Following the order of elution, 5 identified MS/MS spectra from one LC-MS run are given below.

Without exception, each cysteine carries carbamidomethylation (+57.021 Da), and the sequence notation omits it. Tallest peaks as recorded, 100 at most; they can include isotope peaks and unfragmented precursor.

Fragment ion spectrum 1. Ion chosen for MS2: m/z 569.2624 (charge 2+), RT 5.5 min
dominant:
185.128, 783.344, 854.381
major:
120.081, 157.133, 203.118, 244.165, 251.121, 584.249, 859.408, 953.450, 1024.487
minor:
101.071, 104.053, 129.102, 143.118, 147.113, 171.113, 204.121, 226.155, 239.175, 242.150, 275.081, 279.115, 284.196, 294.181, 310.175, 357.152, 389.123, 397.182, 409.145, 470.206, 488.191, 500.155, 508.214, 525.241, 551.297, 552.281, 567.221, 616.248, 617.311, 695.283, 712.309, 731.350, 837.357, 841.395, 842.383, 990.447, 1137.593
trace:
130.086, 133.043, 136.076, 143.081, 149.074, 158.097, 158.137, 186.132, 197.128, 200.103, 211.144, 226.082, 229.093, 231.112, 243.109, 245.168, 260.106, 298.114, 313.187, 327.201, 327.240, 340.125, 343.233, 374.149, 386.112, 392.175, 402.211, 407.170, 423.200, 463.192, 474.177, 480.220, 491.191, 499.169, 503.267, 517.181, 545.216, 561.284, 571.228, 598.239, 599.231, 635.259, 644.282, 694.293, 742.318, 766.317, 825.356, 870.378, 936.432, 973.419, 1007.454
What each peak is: 101.071 (Q immonium), 104.053 (M immonium), 120.081 (F immonium), 129.102 (y1-H2O), 130.086 (y1-NH3), 133.043 (C(cam) immonium), 147.113 (y1), 226.155 (y2-H2O), 244.165 (y2), 245.168 (y2 M+1), 251.121 (a2), 279.115 (b2), 343.233 (y3), 357.152 (int QNN), 374.149 (int MQN), 389.123 (int NNC), 407.170 (b3), 488.191 (int MQNN), 503.267 (y4), 517.181 (int QNNC), 617.311 (y5), 635.259 (b5), 731.350 (y6), 842.383 (y7-NH3), 859.408 (y7), 990.447 (y8)
Candidates:
- FMQNNCVPK, firm
Modifications: only the fixed ones

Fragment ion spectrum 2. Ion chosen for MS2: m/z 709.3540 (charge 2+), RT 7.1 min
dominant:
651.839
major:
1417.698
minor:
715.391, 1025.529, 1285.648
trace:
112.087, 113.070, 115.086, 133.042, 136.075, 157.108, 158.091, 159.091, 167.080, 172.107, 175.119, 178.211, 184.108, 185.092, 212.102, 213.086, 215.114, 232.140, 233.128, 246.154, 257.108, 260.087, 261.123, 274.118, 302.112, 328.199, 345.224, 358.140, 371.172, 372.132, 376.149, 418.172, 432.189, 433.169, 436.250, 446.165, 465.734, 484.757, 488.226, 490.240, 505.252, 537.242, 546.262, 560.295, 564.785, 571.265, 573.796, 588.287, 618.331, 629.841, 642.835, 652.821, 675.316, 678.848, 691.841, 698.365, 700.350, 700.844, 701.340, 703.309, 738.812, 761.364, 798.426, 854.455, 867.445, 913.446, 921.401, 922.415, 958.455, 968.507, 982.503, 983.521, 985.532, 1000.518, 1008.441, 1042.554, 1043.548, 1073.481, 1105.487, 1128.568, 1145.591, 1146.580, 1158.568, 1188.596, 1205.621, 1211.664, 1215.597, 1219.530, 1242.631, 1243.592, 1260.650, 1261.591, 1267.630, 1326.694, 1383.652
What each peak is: 112.087 (R-NH3 immonium), 133.042 (C(cam) immonium), 136.075 (Y immonium), 157.108 (y1-H2O), 158.091 (y1-NH3), 175.119 (y1), 185.092 (a2), 213.086 (b2), 215.114 (y2-NH3), 232.140 (y2), 233.128 (int PY-CO), 261.123 (int PY), 328.199 (y3-NH3), 345.224 (y3), 358.140 (b3-H2O), 371.172 (int PLC), 376.149 (b3), 432.189 (int PYGN), 433.169 (b4), 436.250 (y7 2+), 484.757 (y8-NH3 2+), 488.226 (y4-NH3), 505.252 (y4), 537.242 (b9 2+), 588.287 (int PYGNR), 618.331 (y5), 651.839 (y11 2+), 675.316 (a6), 698.365 (y6-NH3), 700.350 (p-H2O 2+), 700.844 (p-NH3 2+), 701.340 (p-NH3 2+ M+1), 703.309 (b6), 715.391 (y6), 913.446 (b8), 968.507 (y8-NH3), 985.532 (y8), 1025.529 (y9-NH3), 1042.554 (y9), 1043.548 (y9 M+1), 1073.481 (b9), 1188.596 (y10-NH3), 1205.621 (y10), 1215.597 (a11), 1243.592 (b11), 1285.648 (y11-NH3), 1417.698 (p)
Candidates:
- DPYGNRPLCIGR, firm
Modifications: only the fixed ones

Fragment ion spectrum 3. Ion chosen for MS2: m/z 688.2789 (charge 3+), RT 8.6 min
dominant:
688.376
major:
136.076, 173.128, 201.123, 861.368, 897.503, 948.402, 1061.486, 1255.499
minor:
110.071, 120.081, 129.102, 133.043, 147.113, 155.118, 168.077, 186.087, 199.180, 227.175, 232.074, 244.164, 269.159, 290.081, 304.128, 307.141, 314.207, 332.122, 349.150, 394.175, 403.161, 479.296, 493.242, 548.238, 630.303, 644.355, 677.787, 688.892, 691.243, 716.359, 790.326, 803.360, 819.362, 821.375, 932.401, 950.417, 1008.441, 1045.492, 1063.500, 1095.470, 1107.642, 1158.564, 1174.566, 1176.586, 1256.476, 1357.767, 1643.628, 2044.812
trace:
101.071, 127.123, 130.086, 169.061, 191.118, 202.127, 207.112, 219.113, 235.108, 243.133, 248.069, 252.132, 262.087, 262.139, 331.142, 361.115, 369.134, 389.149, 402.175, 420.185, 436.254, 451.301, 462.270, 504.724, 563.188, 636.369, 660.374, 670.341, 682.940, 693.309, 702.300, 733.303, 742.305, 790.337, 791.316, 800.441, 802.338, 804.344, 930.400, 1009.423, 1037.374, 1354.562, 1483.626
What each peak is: 101.071 (a1), 110.071 (H immonium), 120.081 (F immonium), 129.102 (y1-H2O), 130.086 (y1-NH3), 133.043 (C(cam) immonium), 136.076 (Y immonium), 147.113 (y1), 168.077 (b2-H2O), 169.061 (b2-NH3), 186.087 (b2), 307.141 (y2), 331.142 (b3-H2O), 332.122 (b3-NH3), 349.150 (b3), 361.115 (int ACE), 369.134 (int ACH), 389.149 (int CEV), 394.175 (y3), 402.175 (b4-H2O), 403.161 (b4-NH3), 420.185 (b4), 493.242 (y4), 504.724 (y8 2+), 548.238 (y9 2+), 563.188 (b5-NH3), 630.303 (y5), 677.787 (y11 2+), 691.243 (b6-H2O), 733.303 (y12-H2O 2+), 742.305 (y12 2+), 790.326 (b7-H2O), 790.337 (y6), 861.368 (y7), 1008.441 (y8), 1037.374 (b9-H2O), 1095.470 (y9), 1255.499 (y10), 1256.476 (b11-NH3), 1354.562 (y11), 1483.626 (y12), 1643.628 (y13)
Candidates:
- QGYACEVCSFACHVSCK, firm
Modifications: only the fixed ones

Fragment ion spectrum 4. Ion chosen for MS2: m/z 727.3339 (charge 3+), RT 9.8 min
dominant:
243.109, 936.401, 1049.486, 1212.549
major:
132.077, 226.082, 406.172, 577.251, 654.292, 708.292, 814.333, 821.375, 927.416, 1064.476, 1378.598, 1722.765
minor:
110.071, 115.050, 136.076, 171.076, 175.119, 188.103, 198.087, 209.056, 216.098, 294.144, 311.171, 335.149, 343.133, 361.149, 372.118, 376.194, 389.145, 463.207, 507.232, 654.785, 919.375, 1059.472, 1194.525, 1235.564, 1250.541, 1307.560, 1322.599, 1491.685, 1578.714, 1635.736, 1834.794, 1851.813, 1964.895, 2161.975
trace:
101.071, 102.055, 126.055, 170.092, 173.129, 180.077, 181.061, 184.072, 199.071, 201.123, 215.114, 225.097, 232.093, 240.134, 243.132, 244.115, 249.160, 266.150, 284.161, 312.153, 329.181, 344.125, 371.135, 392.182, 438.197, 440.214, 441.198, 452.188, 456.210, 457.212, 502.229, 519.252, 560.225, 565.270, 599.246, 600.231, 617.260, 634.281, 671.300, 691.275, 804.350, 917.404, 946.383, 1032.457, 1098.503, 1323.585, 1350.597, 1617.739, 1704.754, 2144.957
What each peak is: 101.071 (a1), 102.055 (E immonium), 110.071 (H immonium), 175.119 (y1), 188.103 (a2), 198.087 (b2-H2O), 199.071 (b2-NH3), 215.114 (y2-NH3), 216.098 (b2), 232.093 (int SGS), 311.171 (b3-H2O), 312.153 (b3-NH3), 329.181 (b3), 376.194 (y4), 440.214 (b4-H2O), 441.198 (b4-NH3), 507.232 (y5), 617.260 (y11-NH3 2+), 671.300 (b7-H2O), 814.333 (y7), 917.404 (y18-H2O 2+), 927.416 (y8), 1064.476 (y9), 1098.503 (b12-H2O), 1235.564 (b13-H2O), 1250.541 (y11), 1307.560 (y12), 1378.598 (y13), 1491.685 (y14), 1578.714 (y15), 1617.739 (y16-H2O), 1635.736 (y16), 1704.754 (y17-H2O), 1722.765 (y17), 1834.794 (y18-NH3), 1851.813 (y18), 1964.895 (y19)
Candidates:
- QSIESGSIAGGEHLCFMGSGR, firm
Modifications: only the fixed ones
Further peaks fit a co-eluting peptide: NQYIDLMNQCR (2+), giving 243.109 (b2), 335.149 (y2), 406.172 (b3), 463.207 (y3), 519.252 (b4), 577.251 (y4), 634.281 (b5), 708.292 (y5), 821.375 (y6), 936.401 (y7), 1049.486 (y8), 1212.549 (y9)

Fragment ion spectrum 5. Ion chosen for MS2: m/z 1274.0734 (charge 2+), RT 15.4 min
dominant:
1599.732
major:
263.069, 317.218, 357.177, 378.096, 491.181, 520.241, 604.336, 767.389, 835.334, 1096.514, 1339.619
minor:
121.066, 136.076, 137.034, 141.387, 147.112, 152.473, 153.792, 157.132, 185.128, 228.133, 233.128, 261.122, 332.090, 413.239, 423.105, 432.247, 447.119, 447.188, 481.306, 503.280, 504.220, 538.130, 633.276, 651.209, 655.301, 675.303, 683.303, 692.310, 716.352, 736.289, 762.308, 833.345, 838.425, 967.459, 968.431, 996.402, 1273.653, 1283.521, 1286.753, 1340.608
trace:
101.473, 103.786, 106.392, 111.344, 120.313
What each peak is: 136.076 (Y immonium), 147.112 (y1), 157.132 (a2), 185.128 (b2), 233.128 (int PY-CO), 261.122 (int PY), 263.069 (int DM[Oxidation]), 317.218 (y3), 357.177 (int ADGI), 378.096 (int DM[Oxidation]D), 413.239 (b4), 432.247 (y4), 491.181 (int LDM[Oxidation]D), 503.280 (y5), 504.220 (int PYGW), 538.130 (int DM[Oxidation]DC), 604.336 (y6), 633.276 (y11-NH3 2+), 675.303 (b6), 762.308 (int PYGWEE), 767.389 (y7), 835.334 (b7), 838.425 (y8), 967.459 (y9), 1096.514 (y10), 1339.619 (y12), 1599.732 (y14)
Candidates:
- ALLDM[Oxidation]DCLPYGWEEAYTADGIK, firm
Modifications: oxidation on M5

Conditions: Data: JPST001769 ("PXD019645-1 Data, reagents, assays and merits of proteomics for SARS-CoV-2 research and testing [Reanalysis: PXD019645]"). The digesting enzyme was trypsin. Measurements were performed with Orbitrap Fusion Lumos as the instrument.